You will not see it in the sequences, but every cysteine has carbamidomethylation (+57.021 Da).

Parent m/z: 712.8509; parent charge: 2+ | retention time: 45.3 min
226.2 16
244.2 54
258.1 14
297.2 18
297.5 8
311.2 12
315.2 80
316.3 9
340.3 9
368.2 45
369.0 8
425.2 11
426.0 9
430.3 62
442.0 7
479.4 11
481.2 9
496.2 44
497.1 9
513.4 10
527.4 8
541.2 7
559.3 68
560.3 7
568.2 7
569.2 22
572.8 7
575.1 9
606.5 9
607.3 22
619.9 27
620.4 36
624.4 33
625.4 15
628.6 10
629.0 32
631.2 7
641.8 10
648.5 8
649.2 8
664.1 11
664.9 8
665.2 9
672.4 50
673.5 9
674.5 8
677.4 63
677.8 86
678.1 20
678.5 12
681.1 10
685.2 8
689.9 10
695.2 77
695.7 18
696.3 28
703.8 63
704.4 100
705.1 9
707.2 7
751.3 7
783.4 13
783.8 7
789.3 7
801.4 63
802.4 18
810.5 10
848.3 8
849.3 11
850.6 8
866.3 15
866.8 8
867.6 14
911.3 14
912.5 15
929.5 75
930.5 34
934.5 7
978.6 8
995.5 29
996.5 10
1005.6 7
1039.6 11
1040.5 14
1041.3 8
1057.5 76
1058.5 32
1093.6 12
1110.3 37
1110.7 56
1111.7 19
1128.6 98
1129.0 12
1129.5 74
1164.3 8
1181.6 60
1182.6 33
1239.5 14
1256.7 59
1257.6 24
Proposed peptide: APQAQQELEDAPK (99%)
PTMs: none
Elemental formula: C60H97N17O23
Precursor error: -5.0 ppm
Share of listed intensity explained: 57%
Protein match: Major facilitator superfamily (MFS) profile domain-containing protein (AB1Y20_006015, A0AB34J220)
Neutral mass: 1423.687 Da
Order not fixed by the main ion series: P12-K13
Ion assignments: 244.2 y2, 315.2 y3, 430.3 y4, 559.3 y5, 672.4 y6, 801.4 y7, 929.5 y8, 1057.5 y9, 1128.6 y10, 1256.7 y11, 629.0 y11^2, 677.4 y12^2, 297.2 b3, 368.2 b4, 496.2 b5, 624.4 b6, 995.5 b9, 1181.6 b11, 226.2 y2-H2O, 783.4 y7-H2O, 912.5 y8-NH3, 1040.5 y9-NH3, 607.3 b6-NH3, 848.3 b8-H2O, 978.6 b9-NH3, 1093.6 b10-NH3, 340.3 a4, 703.8 p-H2O^2, 369.0 b4 iso1, 497.1 b5 iso1, 560.3 y5 iso1, 625.4 b6 iso1, 673.5 y6 iso1, 802.4 y7 iso1, 930.5 y8 iso1, 996.5 b9 iso1, 1058.5 y9 iso1, 1182.6 b11 iso1, 1257.6 y11 iso1

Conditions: This sample is of Prymnesium parvum origin. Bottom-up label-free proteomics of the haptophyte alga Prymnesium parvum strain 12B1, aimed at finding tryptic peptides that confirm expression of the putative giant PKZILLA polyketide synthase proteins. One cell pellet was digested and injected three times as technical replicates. Sample conditions: strain: 12B1; material: lyophilized cell pellet; extract: tryptic peptides (urea/SDS lysate). Peptides were produced with trypsin as the protease. How were the spectra acquired? On Orbitrap Fusion, using CID. Fragment masses are of low resolution, good to about 0.5 m/z.